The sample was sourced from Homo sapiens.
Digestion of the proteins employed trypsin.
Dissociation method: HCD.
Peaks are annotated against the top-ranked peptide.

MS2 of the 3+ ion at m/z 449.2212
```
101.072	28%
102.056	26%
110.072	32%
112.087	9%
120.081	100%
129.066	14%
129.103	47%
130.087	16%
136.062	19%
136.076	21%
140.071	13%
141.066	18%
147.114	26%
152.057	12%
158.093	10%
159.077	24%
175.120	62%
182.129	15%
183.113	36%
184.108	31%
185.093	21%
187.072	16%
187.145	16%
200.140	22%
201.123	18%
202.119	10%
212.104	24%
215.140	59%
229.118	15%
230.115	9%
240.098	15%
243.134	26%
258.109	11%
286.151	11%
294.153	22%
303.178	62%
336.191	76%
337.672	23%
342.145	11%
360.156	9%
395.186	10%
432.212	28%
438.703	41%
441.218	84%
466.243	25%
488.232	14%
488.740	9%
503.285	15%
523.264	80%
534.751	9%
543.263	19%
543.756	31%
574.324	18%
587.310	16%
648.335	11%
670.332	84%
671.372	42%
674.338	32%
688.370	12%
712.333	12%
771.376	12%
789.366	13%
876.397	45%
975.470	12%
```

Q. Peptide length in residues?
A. 11 residues.

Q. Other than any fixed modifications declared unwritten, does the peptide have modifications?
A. No, nothing to report.

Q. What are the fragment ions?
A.
  175.12 y1
  303.18 y2
  587.31 y4
  294.15 y4²⁺
  674.34 y5
  337.67 y5²⁺
  789.37 y6
  395.19 y6²⁺
  876.40 y7
  438.70 y7²⁺
  975.47 y8
  488.23 y8²⁺
  243.13 b2
  158.09 y1-NH3
  286.15 y2-NH3
  543.26 y9-H2O²⁺
  543.76 y9-NH3²⁺
  215.14 a2
  101.07 imm Q
  102.06 imm E
  110.07 imm H
  112.09 imm R-NH3
  120.08 imm F

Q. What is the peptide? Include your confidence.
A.
* LEQVSDSHFQR | 99%

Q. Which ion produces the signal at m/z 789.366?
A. Ion y6 is the peak at m/z 789.366: the last 6 residues (DSHFQR), charge 1+.

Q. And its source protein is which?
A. Nuclear receptor corepressor 1 (NCOR1, O75376), residues 111 to 121.

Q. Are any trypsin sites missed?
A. No site was missed.

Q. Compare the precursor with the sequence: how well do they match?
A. Taking 449.2214 as the calculated m/z, the error equals -0.3 ppm.